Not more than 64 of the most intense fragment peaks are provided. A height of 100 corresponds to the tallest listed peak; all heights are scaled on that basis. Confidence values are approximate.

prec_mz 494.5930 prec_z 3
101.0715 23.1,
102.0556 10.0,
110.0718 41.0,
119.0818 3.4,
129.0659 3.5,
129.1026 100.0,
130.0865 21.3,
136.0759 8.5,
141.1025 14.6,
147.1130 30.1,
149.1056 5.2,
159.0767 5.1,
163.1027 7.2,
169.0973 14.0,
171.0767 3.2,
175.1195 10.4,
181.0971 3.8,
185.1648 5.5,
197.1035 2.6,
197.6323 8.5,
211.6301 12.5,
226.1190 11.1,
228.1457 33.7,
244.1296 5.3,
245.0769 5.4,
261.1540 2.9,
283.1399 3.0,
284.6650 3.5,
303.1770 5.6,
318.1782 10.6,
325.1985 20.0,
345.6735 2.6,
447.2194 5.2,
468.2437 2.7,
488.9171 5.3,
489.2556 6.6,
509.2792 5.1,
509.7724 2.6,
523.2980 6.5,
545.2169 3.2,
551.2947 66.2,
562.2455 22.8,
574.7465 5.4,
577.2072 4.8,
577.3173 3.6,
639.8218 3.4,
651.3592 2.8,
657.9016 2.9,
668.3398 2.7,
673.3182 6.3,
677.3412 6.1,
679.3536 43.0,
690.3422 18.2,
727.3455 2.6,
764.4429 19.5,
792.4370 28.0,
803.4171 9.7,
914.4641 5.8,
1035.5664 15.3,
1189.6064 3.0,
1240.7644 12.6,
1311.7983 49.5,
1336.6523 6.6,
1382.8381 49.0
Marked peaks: imm Q (101.0715) | imm E (102.0556) | y1-H2O (129.1026) | y1-NH3 (130.0865) | AP-CO internal (141.1025) | y1 (147.1130) | b3++ (163.1027) | AP internal (169.0973) | b4++ (211.6301) | b2 (228.1457) | y2-NH3 (244.1296) | DE internal (245.0769) | y2 (261.1540) | y3 (318.1782) | b3 (325.1985) | y6++ (345.6735) | y4 (447.2194) | PEQL internal (468.2437) | parent-NH3+++ (488.9171) | parent-NH3+++ isotope (489.2556) | b9-H2O++ (509.2792) | b9-NH3++ (509.7724) | a5 (523.2980) | y5-NH3 (545.2169) | b5 (551.2947) | y5 (562.2455) | a6 (651.3592) | b12++ (668.3398) | y6-NH3 (673.3182) | b6 (679.3536) | y6 (690.3422) | a7 (764.4429) | b7 (792.4370) | y7 (803.4171) | y8-NH3 (914.4641) | b9 (1035.5664)
Ranking:
  RAPPEQLKDEGNK (99%)
PTMs: none; Theoretical neutral mass: 1480.7634 Da; Mass error: -4.2 ppm; Share of listed intensity explained: 68%; From protein: Uncharacterized protein (10C8.240, Q587H1); Location: 89-101; Species: Trypanosoma brucei; Order not shown by the fragments: R1-A2

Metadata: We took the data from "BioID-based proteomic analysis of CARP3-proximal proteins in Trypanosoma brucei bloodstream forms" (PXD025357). The analysed material came from Trypanosoma brucei. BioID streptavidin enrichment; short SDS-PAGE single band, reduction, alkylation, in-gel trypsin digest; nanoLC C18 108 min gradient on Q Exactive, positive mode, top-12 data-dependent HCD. Experimental condition: material: cells; time: bloodstream form. Peptides were produced with trypsin as the protease. MS/MS acquired on Q Exactive. Fragments with a clear isotope pattern were recalculated as singly charged ions.